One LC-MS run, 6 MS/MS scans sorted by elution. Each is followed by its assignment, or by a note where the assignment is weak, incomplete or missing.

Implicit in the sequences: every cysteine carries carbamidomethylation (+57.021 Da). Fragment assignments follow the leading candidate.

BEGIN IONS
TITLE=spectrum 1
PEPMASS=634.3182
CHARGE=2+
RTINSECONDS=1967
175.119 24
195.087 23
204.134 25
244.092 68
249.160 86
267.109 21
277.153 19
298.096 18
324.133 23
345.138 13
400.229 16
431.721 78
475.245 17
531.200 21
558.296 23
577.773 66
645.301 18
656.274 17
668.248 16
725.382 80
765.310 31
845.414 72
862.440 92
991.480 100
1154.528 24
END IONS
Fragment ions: y2 204.134, y7 725.382, y8 862.440, y8++ 431.721, y9 991.480, y10 1154.528, y10++ 577.773, b2 277.153, y8-NH3 845.414, a2 249.160, internal-HG 195.087, internal-EH 267.109
Best match: IYEHGSIIEGK + a sodium ion in place of a proton (+21.982 Da) (site open)
Posterior probability: 0.90
Alternative assignments: none in contention

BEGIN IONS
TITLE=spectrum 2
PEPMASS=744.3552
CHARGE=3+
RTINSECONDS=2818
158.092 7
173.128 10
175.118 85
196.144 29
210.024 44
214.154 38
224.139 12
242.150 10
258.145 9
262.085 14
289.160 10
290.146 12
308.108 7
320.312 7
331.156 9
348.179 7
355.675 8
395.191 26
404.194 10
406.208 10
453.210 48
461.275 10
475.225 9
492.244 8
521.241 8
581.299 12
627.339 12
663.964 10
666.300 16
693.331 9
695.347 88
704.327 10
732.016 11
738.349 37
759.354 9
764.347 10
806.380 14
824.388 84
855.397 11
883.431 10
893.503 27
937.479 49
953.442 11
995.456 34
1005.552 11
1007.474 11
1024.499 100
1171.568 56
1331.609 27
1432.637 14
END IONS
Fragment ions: y1 175.118, y2 290.146, y3 453.210, y4 581.299, y5 695.347, y5++ 348.179, y6 824.388, y7 937.479, y8 1024.499, y9 1171.568, y10 1331.609, y10++ 666.300, y11 1432.637, y16++ 995.456, y16+++ 663.964, b2 242.150, b12++ 704.327, y1-NH3 158.092, y6-H2O 806.380, y8-NH3 1007.474, b2-H2O 224.139, b6-H2O++ 355.675, b8-NH3 883.431, a2 214.154, prec-H2O+++ 738.349, internal-KE 258.145, internal-TC 262.085, internal-CF 308.108, internal-NKY 406.208
Best match: QLKEN[+0.9840]NATCFSLENKYDR
Posterior probability: 0.35
Alternative assignments: QLKENN[+0.9840]ATCFSLENKYDR (0.30); QLKENNATCFSLENKYDR via the M+1 peak (0.25)

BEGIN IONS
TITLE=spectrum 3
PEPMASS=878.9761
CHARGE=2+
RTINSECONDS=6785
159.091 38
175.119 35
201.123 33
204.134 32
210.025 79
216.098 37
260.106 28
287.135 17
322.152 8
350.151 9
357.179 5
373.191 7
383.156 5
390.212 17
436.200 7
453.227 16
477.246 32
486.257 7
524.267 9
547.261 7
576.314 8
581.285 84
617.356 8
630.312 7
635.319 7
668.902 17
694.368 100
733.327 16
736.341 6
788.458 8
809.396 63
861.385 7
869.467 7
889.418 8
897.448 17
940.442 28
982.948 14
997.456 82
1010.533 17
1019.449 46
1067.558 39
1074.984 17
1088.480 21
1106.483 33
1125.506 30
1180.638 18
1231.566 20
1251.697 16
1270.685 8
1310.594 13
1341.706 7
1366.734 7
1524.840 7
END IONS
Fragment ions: y2 204.134, y3 390.212, y4 477.246, y5 576.314, b7 897.448, b8 1010.533, b9 1067.558, b10 1180.638, b12 1366.734, y3-NH3 373.191, prec-H2O++ 869.467, W immonium 159.091
Best match: YRDTTFLLGIVSWGK via the M+1 peak
Posterior probability: 0.99
Alternative assignments: none in contention

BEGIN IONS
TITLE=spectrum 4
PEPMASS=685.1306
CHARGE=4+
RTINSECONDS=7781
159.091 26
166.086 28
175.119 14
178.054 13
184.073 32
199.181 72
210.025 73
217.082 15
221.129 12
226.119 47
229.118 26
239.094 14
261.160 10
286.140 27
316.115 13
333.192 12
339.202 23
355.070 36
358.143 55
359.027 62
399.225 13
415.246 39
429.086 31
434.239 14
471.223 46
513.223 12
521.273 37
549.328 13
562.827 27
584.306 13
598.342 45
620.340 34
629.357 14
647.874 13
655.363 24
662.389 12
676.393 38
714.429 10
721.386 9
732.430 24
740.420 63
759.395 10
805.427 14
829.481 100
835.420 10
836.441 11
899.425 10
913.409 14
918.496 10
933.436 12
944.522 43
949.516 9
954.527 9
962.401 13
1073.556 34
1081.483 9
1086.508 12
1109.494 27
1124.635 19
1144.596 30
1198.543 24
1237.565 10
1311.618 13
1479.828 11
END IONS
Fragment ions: y6 732.430, y7 829.481, y7++ 415.246, y8 944.522, y9 1073.556, y10 1144.596, b8 954.527, b10 1124.635, b10++ 562.827, b11++ 598.342, b11+++ 399.225, b12++ 647.874, b13++ 676.393, b15 1479.828, b15++ 740.420, y6-H2O 714.429, y11-H2O++ 620.340, b2-H2O 226.119, internal-AED 316.115, internal-PME 358.143, internal-PMEI 471.223, internal-PMEII 584.306
Best match: DKYILLAHAVAVGAGIAEDPMEIIVK via the M+1 peak
Posterior probability: 0.90
Alternative assignments: none in contention

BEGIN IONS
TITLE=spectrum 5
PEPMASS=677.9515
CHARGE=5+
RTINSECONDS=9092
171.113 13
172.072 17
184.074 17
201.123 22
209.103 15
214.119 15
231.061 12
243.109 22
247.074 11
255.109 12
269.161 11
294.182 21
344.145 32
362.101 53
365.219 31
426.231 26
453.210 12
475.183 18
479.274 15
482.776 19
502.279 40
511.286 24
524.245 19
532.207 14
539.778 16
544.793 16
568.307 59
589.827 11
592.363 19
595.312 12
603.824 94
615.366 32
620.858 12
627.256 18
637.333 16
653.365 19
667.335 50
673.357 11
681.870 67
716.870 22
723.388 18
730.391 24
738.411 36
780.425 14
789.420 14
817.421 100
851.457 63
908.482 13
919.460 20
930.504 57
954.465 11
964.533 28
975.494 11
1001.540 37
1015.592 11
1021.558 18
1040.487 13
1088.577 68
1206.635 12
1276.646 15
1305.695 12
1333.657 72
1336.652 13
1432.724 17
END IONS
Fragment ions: y2 294.182, y3 365.219, y4 502.279, y5 615.366, y6 730.391, y7 817.421, y8 930.504, b5 479.274, b6 592.363, b7 723.388, b8 780.425, b9 851.457, b9++ 426.231, b10 964.533, b10++ 482.776, b11 1021.558, b11++ 511.286, b12++ 568.307, b13 1206.635, b13++ 603.824, b14 1305.695, b14++ 653.365, b15++ 681.870, b16++ 738.411, b20++ 975.494, b13-NH3++ 595.312, b15-NH3++ 673.357, b30-H2O++ 1432.724, internal-IG 171.113, internal-GN 172.072, internal-LS 201.123, internal-HA 209.103, internal-GGV 214.119, internal-DD 231.061, internal-GNA 243.109, internal-MD 247.074, internal-DDL 344.145, internal-MDD 362.101, internal-SDLH 453.210
Best match: KHGGVIMGAIGNAVGLMDDLVGGM[+15.9949]SGLSDLHAFK via the M+2 peak
Posterior probability: 0.85
Alternative assignments: KHGGVIMGAIGNAVGLM[+15.9949]DDLVGGMSGLSDLHAFK via the M+2 peak (0.05)

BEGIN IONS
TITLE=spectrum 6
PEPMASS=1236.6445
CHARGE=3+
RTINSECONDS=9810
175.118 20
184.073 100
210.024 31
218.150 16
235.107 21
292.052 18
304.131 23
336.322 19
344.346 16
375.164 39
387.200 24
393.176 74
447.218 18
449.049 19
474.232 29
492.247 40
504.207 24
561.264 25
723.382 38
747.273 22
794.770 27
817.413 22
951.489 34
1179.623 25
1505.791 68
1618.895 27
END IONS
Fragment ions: y1 175.118, y6 723.382, y8 951.489, y13 1505.791, y14 1618.895, b5 492.247, b5-H2O 474.232, internal-PNY 375.164, internal-SSFA 393.176, internal-PNYE 504.207
Best match: VSSFAVSPNYEILFFASDILEVVNIIDFSGEKR via the M+2 peak
Posterior probability: 0.55
Alternative assignments: anything else (0.45)

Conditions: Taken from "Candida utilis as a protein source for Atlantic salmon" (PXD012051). The specimen is from Salmo salar. Recorded for this sample: material: blood plasma. Cleavage enzyme: trypsin. Spectrometer: Q Exactive.